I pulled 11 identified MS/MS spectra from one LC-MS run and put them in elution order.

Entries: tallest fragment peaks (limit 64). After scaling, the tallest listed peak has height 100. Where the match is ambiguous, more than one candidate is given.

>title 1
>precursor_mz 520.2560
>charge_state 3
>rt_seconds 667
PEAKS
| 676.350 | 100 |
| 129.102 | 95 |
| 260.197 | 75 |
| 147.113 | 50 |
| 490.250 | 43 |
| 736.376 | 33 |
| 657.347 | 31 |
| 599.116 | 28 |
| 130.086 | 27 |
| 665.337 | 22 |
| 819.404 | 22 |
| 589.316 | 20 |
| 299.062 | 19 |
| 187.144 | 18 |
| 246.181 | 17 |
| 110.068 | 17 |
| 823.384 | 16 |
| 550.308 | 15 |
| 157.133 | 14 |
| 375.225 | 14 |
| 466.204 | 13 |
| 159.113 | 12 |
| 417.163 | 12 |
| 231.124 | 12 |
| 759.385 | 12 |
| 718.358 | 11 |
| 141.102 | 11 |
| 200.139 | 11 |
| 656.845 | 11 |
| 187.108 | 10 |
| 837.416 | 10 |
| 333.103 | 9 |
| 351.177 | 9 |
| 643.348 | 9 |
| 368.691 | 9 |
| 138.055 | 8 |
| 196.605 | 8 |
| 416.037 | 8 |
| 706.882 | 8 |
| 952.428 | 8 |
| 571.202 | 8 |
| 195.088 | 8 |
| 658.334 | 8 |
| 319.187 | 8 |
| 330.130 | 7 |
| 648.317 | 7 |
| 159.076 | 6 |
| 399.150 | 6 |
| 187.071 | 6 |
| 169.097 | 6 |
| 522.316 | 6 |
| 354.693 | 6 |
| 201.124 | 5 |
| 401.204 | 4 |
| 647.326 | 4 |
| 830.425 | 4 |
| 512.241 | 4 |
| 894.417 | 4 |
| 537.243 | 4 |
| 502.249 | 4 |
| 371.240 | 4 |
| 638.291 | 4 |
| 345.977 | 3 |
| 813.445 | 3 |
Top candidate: AKHGGVDAM(+15.99)SVDDLK, probability 99%
Assignments: 676.350 y6 | 129.102 y1-H2O | 260.197 y2 | 147.113 y1 | 490.250 y4 | 736.376 b8 | 130.086 y1-NH3 | 665.337 b7 | 589.316 y5 | 110.068 H immonium | 823.384 y7 | 550.308 b6 | 375.225 y3 | 159.113 int SV-CO | 417.163 int SVDD | 759.385 y7-CH4SO | 718.358 b8-H2O | 200.139 b2 | 187.108 int SV | 351.177 int HGGV | 368.691 b8++ | 952.428 b10-H2O | 195.088 int HG | 658.334 y6-H2O | 319.187 b3-H2O | 330.130 int VDD | 648.317 b7-NH3 | 159.076 int DA-CO | 187.071 int DA | 169.097 int SV-H2O | 522.316 a6 | 647.326 b7-H2O | 830.425 y8-CH4SO | 894.417 y8

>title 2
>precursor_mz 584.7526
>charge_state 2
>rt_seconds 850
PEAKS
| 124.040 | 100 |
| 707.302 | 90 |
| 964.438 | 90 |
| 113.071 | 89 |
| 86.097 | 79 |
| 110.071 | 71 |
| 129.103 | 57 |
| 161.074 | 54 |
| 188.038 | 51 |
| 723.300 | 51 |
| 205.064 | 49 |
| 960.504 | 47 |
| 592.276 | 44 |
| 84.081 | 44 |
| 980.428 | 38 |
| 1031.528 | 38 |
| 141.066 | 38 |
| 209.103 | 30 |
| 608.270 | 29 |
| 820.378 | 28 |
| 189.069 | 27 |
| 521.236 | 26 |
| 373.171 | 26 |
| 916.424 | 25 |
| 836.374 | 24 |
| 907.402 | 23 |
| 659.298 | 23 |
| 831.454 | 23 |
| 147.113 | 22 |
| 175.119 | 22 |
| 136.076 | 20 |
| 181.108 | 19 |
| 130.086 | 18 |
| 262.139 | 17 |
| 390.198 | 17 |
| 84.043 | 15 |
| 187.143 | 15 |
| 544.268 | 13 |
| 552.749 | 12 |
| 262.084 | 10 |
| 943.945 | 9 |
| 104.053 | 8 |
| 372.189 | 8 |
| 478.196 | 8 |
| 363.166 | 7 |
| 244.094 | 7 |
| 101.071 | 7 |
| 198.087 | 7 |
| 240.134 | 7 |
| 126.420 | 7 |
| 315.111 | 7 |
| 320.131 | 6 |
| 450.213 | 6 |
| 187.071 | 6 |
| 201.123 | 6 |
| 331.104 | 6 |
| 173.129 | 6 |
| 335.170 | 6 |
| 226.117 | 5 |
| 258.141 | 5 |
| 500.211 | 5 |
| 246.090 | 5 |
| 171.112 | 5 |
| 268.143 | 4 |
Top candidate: GM(+15.99)GSIDAMQDK, probability 99%
Assignments: 707.302 y6 | 964.438 y9 | 86.097 L/I immonium | 129.103 y1-H2O | 205.064 b2 | 592.276 y5 | 84.081 K-NH3 immonium | 141.066 b2-CH4SO | 820.378 y7 | 521.236 y4 | 373.171 y3-NH3 | 147.113 y1 | 130.086 y1-NH3 | 262.139 y2 | 390.198 y3 | 84.043 Q-NH3 immonium | 552.749 p-CH4SO++ | 262.084 b3 | 104.053 M immonium | 372.189 y3-H2O | 101.071 Q immonium | 198.087 b3-CH4SO | 331.104 b4-H2O

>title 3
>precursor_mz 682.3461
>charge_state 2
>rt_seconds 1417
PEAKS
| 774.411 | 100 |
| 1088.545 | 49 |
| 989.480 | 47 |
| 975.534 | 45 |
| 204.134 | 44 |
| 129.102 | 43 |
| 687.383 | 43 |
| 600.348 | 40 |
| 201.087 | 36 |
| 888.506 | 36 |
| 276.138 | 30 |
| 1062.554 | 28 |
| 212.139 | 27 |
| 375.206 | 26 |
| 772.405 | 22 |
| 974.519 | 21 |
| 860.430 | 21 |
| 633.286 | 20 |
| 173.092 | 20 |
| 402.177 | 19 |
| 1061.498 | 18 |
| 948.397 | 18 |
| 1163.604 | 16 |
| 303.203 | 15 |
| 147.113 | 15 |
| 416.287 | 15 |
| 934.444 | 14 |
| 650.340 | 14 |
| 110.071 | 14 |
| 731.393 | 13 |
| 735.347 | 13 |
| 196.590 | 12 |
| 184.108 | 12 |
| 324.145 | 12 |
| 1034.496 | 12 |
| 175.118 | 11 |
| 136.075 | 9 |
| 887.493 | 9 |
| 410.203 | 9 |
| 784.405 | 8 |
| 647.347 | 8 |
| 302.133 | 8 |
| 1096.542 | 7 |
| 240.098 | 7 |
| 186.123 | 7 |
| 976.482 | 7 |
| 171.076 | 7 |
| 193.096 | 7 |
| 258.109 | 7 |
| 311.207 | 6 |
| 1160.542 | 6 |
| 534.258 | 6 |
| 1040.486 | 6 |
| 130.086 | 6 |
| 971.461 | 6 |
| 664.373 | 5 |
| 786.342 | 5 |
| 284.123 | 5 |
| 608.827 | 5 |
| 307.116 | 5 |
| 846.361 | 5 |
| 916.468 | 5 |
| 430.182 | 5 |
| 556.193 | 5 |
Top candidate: M(+15.99)KVEEAEDLVGK, probability 99%
Assignments: 1088.545 y10 | 989.480 y9 | 204.134 y2 | 129.102 y1-H2O | 276.138 b2 | 212.139 b2-CH4SO | 375.206 b3 | 860.430 y8 | 633.286 b5 | 948.397 b8 | 303.203 y3 | 147.113 y1 | 416.287 y4 | 650.340 p-CH4SO++ | 731.393 y7 | 186.123 y2-H2O | 311.207 b3-CH4SO | 1160.542 b10 | 130.086 y1-NH3 | 971.461 y9-H2O | 608.827 y11++

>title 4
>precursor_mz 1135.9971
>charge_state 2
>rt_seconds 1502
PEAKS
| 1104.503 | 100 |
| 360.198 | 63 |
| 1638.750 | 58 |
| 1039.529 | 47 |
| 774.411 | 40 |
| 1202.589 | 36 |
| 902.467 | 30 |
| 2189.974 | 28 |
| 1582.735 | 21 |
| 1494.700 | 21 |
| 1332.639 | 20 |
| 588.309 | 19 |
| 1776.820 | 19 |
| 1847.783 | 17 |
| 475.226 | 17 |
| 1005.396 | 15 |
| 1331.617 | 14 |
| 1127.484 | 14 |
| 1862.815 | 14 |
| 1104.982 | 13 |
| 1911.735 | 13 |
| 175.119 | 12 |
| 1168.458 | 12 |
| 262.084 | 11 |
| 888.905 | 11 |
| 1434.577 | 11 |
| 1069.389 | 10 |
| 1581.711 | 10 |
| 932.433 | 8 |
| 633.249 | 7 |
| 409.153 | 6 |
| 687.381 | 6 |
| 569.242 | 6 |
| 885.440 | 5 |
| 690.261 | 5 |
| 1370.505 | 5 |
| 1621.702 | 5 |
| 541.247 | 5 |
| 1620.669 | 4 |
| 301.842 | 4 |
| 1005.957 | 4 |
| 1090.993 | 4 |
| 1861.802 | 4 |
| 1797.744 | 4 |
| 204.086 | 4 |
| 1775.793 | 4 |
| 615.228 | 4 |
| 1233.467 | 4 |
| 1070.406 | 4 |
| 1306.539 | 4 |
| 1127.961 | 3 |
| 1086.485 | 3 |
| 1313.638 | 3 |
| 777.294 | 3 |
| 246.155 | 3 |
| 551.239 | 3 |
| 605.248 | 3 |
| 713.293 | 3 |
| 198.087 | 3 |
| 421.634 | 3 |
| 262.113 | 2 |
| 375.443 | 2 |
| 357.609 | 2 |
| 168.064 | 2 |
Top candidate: M(+15.99)NFSHGSYEYHQSVIDNAR, probability 99%
Assignments: 360.198 y3 | 1638.750 y14 | 1039.529 y9 | 774.411 y7 | 1202.589 y10 | 902.467 y8 | 1494.700 y12 | 588.309 y5 | 1847.783 b16-CH4SO | 475.226 y4 | 1331.617 y11 | 1127.484 p-NH3++ | 1862.815 y16 | 175.119 y1 | 262.084 b2 | 1069.389 b9 | 1581.711 y13 | 633.249 b5 | 409.153 b3 | 687.381 y6 | 569.242 b5-CH4SO | 885.440 y8-NH3 | 690.261 b6 | 1621.702 y14-NH3 | 1775.793 y15 | 615.228 b5-H2O | 1313.638 y11-H2O | 777.294 b7 | 246.155 y2 | 605.248 a5 | 198.087 b2-CH4SO

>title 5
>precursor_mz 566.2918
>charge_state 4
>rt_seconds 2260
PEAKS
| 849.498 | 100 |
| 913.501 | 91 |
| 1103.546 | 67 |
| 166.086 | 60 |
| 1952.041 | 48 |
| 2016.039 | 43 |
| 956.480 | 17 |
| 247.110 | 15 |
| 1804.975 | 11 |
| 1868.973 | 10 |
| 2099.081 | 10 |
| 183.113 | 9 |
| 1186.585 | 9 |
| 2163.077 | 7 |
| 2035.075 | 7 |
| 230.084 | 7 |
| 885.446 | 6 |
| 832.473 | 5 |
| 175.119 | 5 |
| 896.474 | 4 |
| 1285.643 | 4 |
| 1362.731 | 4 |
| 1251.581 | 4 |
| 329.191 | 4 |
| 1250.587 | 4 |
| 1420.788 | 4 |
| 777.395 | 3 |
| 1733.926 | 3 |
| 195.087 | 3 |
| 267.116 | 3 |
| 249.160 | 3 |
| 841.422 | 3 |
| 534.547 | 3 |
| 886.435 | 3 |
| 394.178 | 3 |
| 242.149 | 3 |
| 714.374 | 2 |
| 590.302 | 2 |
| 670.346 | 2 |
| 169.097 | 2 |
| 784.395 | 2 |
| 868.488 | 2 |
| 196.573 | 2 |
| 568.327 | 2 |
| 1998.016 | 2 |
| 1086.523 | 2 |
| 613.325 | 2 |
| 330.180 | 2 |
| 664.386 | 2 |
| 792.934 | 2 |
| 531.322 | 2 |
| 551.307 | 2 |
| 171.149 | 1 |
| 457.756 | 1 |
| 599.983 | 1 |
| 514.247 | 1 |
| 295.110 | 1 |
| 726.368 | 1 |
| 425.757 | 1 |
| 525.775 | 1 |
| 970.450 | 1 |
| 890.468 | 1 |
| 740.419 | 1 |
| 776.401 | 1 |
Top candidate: VM(+15.99)FATNRPSTLDPALM(+15.99)RPGR, probability 90%
Assignments: 849.498 y8-CH4SO | 913.501 y8 | 1952.041 y18-CH4SO | 2016.039 y18 | 247.110 b2 | 1804.975 y17-CH4SO | 1868.973 y17 | 2099.081 y19-CH4SO | 183.113 b2-CH4SO | 2163.077 y19 | 175.119 y1 | 896.474 y8-NH3 | 1285.643 b12-CH4SO | 329.191 y3 | 1733.926 y16-CH4SO | 267.116 int M(+15.99)F-CO | 394.178 b3 | 169.097 int PA | 568.327 y5-CH4SO | 1998.016 y18-H2O | 613.325 y11-NH3++ | 330.180 b3-CH4SO | 599.983 y16+++ | 514.247 int PSTLD | 295.110 int M(+15.99)F | 890.468 y16-H2O++

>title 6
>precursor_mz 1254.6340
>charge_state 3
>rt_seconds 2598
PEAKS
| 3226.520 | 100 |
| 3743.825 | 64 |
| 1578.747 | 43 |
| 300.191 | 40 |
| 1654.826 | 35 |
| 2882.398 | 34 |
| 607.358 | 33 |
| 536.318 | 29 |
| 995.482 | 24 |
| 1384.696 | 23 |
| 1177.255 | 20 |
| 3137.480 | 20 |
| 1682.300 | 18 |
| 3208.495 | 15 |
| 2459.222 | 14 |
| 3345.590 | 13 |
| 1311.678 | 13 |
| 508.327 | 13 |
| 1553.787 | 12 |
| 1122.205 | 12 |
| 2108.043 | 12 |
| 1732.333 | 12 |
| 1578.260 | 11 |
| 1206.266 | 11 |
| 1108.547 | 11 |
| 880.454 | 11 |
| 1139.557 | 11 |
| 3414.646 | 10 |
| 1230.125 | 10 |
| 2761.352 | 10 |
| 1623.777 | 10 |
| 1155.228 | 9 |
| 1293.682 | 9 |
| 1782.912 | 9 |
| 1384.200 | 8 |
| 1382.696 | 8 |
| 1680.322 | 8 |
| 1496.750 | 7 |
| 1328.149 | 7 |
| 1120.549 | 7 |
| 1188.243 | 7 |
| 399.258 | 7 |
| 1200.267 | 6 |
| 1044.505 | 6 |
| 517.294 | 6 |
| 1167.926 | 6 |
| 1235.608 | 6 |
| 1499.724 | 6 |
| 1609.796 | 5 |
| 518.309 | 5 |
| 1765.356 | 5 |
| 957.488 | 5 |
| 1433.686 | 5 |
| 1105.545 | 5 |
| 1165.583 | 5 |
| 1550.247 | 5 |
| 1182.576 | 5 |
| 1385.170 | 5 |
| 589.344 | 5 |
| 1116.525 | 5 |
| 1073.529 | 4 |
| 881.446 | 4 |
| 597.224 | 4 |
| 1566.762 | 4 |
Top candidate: TVVVHAGTDDLGKGGNEESLKTGNAGPRPAC(+57.02)GVIGISQ, probability 90%
Assignments: 3226.520 y33 | 300.191 b3 | 1654.826 y17 | 2882.398 y29 | 607.358 b6 | 536.318 b5 | 995.482 b10 | 1384.696 y28++ isotope | 3137.480 y32-H2O | 1682.300 y34++ | 3208.495 y33-H2O | 3345.590 y34-H2O | 1311.678 y13 | 1553.787 y16 | 2108.043 b21 | 1578.260 y32++ | 1108.547 b11 | 880.454 b9 | 2761.352 b28 | 1293.682 b13 | 1782.912 y18 | 1384.200 y28++ | 1382.696 y14 | 1496.750 y15 | 399.258 b4 | 517.294 y5 | 518.309 b5-H2O | 1165.583 b12 | 589.344 b6-H2O

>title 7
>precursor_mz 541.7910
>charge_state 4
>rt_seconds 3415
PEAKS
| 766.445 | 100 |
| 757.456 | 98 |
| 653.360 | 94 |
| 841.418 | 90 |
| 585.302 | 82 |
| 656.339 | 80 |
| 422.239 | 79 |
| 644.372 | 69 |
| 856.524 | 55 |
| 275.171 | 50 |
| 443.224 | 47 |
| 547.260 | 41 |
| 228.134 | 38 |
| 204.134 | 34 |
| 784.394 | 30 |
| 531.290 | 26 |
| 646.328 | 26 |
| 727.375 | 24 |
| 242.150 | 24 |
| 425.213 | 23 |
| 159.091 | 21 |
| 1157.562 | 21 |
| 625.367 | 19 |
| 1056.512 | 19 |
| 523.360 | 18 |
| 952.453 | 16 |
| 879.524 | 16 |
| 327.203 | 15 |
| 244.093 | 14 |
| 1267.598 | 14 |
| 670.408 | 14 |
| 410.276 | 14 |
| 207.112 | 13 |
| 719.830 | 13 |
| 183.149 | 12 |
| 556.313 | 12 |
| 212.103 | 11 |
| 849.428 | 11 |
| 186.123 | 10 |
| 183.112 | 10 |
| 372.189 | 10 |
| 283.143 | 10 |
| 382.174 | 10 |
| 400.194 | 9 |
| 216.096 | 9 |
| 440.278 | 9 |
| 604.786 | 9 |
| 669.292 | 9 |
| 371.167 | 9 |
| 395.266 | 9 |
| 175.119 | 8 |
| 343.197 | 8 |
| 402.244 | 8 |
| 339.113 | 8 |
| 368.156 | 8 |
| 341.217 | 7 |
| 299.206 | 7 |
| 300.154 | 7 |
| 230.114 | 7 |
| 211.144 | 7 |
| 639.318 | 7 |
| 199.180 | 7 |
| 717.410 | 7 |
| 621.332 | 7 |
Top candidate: DQKAPIILQTSQGGAAYFAGK, probability 99%
Assignments: 766.445 b7 | 653.360 b6 | 841.418 y9 | 585.302 y5 | 656.339 y6 | 422.239 y4 | 275.171 y3 | 443.224 b4 | 204.134 y2 | 784.394 y8 | 727.375 y7 | 242.150 int LQ | 425.213 b4-H2O | 1157.562 y12 | 625.367 a6 | 1056.512 y11 | 952.453 y10-NH3 | 879.524 b8 | 244.093 b2 | 1267.598 y13-H2O | 410.276 int KAPI | 183.149 int PI-CO | 212.103 int QT-H2O | 186.123 y2-H2O | 372.189 b3 | 382.174 int AYF | 216.096 a2 | 395.266 int APII | 343.197 int LQT | 230.114 int QT | 211.144 int PI | 639.318 y6-NH3

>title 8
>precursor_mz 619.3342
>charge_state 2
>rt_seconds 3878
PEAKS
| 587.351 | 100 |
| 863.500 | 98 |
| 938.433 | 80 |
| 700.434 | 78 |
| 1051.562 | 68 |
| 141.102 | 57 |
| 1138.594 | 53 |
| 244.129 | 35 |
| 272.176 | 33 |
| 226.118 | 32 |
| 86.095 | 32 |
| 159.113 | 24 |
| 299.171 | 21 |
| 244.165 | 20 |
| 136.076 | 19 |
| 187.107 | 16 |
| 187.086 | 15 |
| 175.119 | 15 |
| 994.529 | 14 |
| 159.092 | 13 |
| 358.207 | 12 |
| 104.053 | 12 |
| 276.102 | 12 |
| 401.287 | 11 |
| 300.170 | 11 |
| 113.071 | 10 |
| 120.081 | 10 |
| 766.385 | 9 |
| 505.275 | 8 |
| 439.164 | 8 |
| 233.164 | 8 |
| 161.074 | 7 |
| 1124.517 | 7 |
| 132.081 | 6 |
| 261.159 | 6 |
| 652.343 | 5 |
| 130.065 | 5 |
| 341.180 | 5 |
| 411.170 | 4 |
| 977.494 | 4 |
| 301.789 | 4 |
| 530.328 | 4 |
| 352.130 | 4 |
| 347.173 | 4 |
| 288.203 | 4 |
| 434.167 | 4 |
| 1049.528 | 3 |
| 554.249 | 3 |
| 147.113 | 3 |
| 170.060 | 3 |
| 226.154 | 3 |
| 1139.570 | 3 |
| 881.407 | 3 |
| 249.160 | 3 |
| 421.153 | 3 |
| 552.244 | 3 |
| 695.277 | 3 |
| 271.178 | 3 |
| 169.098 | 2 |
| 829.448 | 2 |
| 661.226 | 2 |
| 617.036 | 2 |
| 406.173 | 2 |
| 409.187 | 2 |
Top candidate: VSGMYLGEILR, probability 99%
Assignments: 587.351 y5 | 863.500 y7 | 700.434 y6 | 1051.562 y9 | 1138.594 y10 | 244.129 b3 | 226.118 b3-H2O | 86.095 L/I immonium | 159.113 a2 | 136.076 Y immonium | 187.107 b2 | 175.119 y1 | 994.529 y8 | 104.053 M immonium | 276.102 int SGM | 401.287 y3 | 439.164 int SGMY | 530.328 y4 | 352.130 int GMY | 288.203 y2 | 271.178 y2-NH3 | 169.098 b2-H2O
Probably co-isolated: LWGDNFFNPK [z=2] - 147.113 y1 | 244.165 y2 | 300.170 b2 | 358.207 y3 | 505.275 y4 | 652.343 y5 | 766.385 y6 | 938.433 y8 | 1124.517 y9

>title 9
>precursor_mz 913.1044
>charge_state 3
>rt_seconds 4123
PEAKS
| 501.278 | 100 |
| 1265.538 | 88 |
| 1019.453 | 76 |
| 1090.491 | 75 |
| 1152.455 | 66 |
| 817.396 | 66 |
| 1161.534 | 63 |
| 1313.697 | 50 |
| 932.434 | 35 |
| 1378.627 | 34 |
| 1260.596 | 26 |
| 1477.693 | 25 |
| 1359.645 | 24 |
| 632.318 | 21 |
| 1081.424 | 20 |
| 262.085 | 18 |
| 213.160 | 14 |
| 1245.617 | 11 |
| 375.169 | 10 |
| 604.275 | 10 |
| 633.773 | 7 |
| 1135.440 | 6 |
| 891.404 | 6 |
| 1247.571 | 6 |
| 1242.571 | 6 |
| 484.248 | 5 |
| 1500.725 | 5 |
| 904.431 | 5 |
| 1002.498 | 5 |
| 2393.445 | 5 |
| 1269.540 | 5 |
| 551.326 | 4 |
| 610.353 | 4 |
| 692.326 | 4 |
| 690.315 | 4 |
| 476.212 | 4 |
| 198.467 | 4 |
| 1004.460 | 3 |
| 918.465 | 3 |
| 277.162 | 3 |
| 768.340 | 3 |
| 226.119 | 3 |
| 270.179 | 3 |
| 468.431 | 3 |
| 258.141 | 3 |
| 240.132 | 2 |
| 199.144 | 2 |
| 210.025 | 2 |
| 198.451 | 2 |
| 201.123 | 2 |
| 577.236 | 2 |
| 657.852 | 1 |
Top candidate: NM(+15.99)ITGAASM(+15.99)DGAIIVVAASDGQMPQTR, probability 99%
Assignments: 501.278 y4 | 1265.538 b13 | 1019.453 y9 | 1090.491 y10 | 1152.455 b12 | 817.396 y7 | 1161.534 y11 | 932.434 y8 | 1378.627 b14 | 1260.596 y12 | 1477.693 b15 | 1359.645 y13 | 632.318 y5 | 1081.424 b11 | 262.085 b2 | 213.160 int IV | 375.169 b3 | 604.275 b6 | 1135.440 b12-NH3 | 1242.571 y12-H2O | 484.248 y4-NH3 | 476.212 b4 | 226.119 int PQ | 270.179 int VVA | 199.144 int VV

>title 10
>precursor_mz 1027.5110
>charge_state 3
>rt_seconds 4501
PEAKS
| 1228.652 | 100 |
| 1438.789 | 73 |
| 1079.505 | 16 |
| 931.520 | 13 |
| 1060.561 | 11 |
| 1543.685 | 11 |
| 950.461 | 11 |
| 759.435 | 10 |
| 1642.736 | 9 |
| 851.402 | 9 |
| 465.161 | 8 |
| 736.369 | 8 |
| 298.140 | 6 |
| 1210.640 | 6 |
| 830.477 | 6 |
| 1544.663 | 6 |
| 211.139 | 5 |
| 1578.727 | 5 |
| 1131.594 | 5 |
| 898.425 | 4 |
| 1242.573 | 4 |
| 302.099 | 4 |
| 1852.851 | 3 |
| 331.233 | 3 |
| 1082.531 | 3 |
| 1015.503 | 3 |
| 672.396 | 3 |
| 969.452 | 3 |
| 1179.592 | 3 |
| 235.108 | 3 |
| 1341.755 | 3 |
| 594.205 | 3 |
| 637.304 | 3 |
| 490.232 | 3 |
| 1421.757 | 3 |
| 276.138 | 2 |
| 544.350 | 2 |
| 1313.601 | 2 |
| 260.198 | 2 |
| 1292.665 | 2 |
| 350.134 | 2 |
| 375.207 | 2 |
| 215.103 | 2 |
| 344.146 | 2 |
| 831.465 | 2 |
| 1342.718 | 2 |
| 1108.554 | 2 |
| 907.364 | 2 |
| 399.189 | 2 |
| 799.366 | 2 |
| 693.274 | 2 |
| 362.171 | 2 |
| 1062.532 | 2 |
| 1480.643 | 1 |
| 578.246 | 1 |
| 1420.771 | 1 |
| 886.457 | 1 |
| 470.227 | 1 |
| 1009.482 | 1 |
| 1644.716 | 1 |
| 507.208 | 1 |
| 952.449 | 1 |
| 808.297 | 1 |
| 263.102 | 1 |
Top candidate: M(+15.99)KVDFVDVEYADDVPLPAETASQNVALK, probability 99%
Assignments: 1228.652 y12 | 1438.789 y14 | 1079.505 b9 | 931.520 y9 | 1060.561 y10 | 1543.685 b13 | 950.461 b8 | 759.435 y7 | 1642.736 b14 | 851.402 b7 | 465.161 int YADD | 736.369 b6 | 298.140 int PAE | 1210.640 y12-H2O | 830.477 y8 | 1578.727 b14-CH4SO | 1131.594 y11 | 1242.573 b10 | 302.099 int ADD | 1852.851 b16 | 331.233 y3 | 1015.503 b9-CH4SO | 672.396 y6 | 235.108 int YA | 1341.755 y13 | 637.304 b5 | 490.232 b4 | 1421.757 y14-NH3 | 276.138 b2 | 544.350 y5 | 1313.601 b11 | 260.198 y2 | 350.134 int YAD | 375.207 b3 | 215.103 int VD | 344.146 int DVE | 399.189 int PAET | 362.171 int VDF | 1420.771 y14-H2O | 470.227 int PAETA | 507.208 int DVEY | 263.102 int DF

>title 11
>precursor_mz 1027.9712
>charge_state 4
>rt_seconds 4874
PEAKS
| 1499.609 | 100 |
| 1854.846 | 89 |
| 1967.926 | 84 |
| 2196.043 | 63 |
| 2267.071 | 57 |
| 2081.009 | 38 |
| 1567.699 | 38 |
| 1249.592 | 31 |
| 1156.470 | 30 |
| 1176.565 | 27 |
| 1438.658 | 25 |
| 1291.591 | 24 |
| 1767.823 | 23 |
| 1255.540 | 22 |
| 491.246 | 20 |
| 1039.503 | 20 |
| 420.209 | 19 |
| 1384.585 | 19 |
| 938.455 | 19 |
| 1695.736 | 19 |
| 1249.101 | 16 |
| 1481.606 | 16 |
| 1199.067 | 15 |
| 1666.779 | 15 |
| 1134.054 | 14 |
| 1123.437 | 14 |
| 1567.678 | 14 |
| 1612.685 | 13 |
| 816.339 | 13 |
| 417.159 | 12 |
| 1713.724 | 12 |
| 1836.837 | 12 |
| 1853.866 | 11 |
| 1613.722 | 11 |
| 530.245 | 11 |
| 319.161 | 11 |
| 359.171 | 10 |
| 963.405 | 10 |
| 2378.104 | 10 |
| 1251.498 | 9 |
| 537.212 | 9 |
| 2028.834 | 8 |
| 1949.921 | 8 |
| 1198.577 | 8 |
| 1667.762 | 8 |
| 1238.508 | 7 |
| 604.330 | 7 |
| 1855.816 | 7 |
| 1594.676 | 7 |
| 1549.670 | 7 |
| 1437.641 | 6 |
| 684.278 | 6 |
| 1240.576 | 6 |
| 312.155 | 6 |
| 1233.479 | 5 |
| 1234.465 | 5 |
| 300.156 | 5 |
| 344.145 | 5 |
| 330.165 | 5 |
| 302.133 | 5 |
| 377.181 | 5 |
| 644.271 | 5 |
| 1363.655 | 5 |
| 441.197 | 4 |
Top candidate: FTQC(+57.02)FGDKGDVEDITEADIISTVEFDHTGNYLATGDK, probability 99%
Assignments: 1499.609 b13 | 1854.846 y17 | 1967.926 y18 | 2196.043 y20 | 2267.071 y21 | 2081.009 y19 | 1567.699 y14 | 1156.470 b10 | 1176.565 y11 | 1438.658 y13 | 1291.591 y12 | 1767.823 y16 | 1255.540 b11 | 491.246 y5 | 1039.503 y10 | 420.209 y4 | 1384.585 b12 | 938.455 y9 | 1695.736 b15-H2O | 1481.606 b13-H2O | 1666.779 y15 | 1134.054 y21++ | 1612.685 b14 | 417.159 int TEAD | 1836.837 y17-H2O | 319.161 y3 | 359.171 b3-H2O | 2378.104 y22-H2O | 537.212 b4 | 2028.834 b18 | 1949.921 y18-H2O | 1238.508 b11-NH3 | 604.330 y6 | 1594.676 b14-H2O | 684.278 b5 | 1240.576 y23-NH3++ | 312.155 int DIT-H2O | 300.156 int ADI | 344.145 int DVE | 330.165 int DIT | 302.133 y3-NH3 | 377.181 b3

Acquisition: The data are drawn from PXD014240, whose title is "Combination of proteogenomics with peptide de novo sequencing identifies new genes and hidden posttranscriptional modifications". Sampled organism(s): Sordaria macrospora. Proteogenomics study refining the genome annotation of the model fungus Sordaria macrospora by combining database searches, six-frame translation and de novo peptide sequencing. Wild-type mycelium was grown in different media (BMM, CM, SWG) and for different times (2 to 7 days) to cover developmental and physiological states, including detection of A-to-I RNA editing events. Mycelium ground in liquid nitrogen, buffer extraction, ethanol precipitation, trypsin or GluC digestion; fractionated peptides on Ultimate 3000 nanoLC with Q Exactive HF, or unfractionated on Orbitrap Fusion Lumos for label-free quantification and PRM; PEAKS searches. The sample: strain: R19027 (wild type); genotype: wild type; genome: PRJNA391581; material: mycelium; time: 7 days; medium: BMM liquid medium; method: trypsin digestion, pH 8. The protease used was trypsin.